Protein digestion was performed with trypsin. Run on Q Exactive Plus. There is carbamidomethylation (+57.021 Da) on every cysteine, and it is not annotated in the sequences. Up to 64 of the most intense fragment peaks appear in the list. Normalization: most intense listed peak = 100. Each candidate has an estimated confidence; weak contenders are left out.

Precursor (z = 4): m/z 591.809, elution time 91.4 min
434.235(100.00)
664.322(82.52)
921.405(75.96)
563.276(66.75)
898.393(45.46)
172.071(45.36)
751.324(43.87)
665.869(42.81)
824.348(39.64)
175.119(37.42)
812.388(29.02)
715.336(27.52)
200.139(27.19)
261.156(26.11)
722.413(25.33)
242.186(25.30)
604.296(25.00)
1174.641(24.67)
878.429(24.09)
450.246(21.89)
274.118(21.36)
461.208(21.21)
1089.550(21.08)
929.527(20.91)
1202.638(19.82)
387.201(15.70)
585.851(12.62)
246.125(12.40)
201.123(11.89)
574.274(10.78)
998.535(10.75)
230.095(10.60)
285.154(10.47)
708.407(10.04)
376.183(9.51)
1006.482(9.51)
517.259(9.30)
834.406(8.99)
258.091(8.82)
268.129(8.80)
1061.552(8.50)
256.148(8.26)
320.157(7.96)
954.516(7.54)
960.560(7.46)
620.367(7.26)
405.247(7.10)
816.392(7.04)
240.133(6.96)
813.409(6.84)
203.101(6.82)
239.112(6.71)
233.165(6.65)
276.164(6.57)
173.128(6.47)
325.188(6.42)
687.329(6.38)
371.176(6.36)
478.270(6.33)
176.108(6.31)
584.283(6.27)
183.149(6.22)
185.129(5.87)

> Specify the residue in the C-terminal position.
Residue: arginine (R).

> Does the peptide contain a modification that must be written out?
The answer is no.

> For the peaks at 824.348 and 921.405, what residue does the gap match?
A residue mass of 97.053, that of proline (P), matches the observed gap of 97.057.

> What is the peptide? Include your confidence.
LKYGQTLRPICLPCTEGTTR - 0.99

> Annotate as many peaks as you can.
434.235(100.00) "y4"
664.322(82.52) "y6"
921.405(75.96) "y8"
563.276(66.75) "y5"
898.393(45.46) "?"
172.071(45.36) "?"
751.324(43.87) "?"
665.869(42.81) "b11++"
824.348(39.64) "y7"
175.119(37.42) "y1"
812.388(29.02) "?"
715.336(27.52) "?"
200.139(27.19) "?"
261.156(26.11) "?"
722.413(25.33) "b12++"
242.186(25.30) "b2"
604.296(25.00) "?"
1174.641(24.67) "?"
878.429(24.09) "?"
450.246(21.89) "?"
274.118(21.36) "?"
461.208(21.21) "y8++"
1089.550(21.08) "?"
929.527(20.91) "?"
1202.638(19.82) "?"
387.201(15.70) "?"
585.851(12.62) "b10++"
246.125(12.40) "?"
201.123(11.89) "?"
574.274(10.78) "?"
998.535(10.75) "?"
230.095(10.60) "int(PC-CO)"
285.154(10.47) "?"
708.407(10.04) "?"
376.183(9.51) "?"
1006.482(9.51) "?"
517.259(9.30) "?"
834.406(8.99) "?"
258.091(8.82) "int(PC)"
268.129(8.80) "?"
1061.552(8.50) "?"
256.148(8.26) "?"
320.157(7.96) "?"
954.516(7.54) "?"
960.560(7.46) "b8"
620.367(7.26) "?"
405.247(7.10) "b3"
816.392(7.04) "?"
240.133(6.96) "?"
813.409(6.84) "?"
203.101(6.82) "int(TT)"
239.112(6.71) "?"
233.165(6.65) "?"
276.164(6.57) "y2"
173.128(6.47) "?"
325.188(6.42) "?"
687.329(6.38) "?"
371.176(6.36) "int(PIC)"
478.270(6.33) "?"
176.108(6.31) "?"
584.283(6.27) "?"
183.149(6.22) "?"
185.129(5.87) "?"